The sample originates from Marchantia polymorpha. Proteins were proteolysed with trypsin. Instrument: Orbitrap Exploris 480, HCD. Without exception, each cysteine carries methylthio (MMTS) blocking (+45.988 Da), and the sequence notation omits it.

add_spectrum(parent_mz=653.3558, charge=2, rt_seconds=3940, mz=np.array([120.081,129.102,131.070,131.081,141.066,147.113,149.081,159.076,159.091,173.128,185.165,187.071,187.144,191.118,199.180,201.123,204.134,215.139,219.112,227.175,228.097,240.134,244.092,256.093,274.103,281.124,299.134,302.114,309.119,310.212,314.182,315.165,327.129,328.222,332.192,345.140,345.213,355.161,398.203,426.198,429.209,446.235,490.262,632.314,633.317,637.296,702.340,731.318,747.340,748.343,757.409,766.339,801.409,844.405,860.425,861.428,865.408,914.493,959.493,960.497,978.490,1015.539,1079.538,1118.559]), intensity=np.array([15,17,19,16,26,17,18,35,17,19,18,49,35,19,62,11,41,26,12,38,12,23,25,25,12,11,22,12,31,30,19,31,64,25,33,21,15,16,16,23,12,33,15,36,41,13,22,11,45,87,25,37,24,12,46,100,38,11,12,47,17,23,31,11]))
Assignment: LLTLVEM(+15.99)SAQGK 99%
Theoretical neutral mass: 1304.7010 Da
Error: -3.0 ppm
Share of listed intensity explained: 32%
Residues the ladder does not order: S8-A9
Assignments: 199.180 a2+; 204.134 y2+; 865.408 y8+; 227.175 b2+; 766.339 y7+; 332.192 y3+; 315.165 y3-NH3+; 1079.538 y10+; 310.212 b3-H2O+; 328.222 b3+; 801.409 y8-CH4SO+; 1015.539 y10-CH4SO+; 702.340 y7-CH4SO+; 314.182 y3-H2O+; 129.102 y1-H2O+; 978.490 y9+; 147.113 y1+; 490.262 y5+; 637.296 y6+; 914.493 y9-CH4SO+
Another precursor seems to contribute: ADGTVIDWNQGK/2 at m/z 652.32, with 187.071 b2+; 244.092 b3+; 345.140 b4+; 446.235 y4+; 632.314 y5+; 747.340 y6+; 860.425 y7+; 959.493 y8+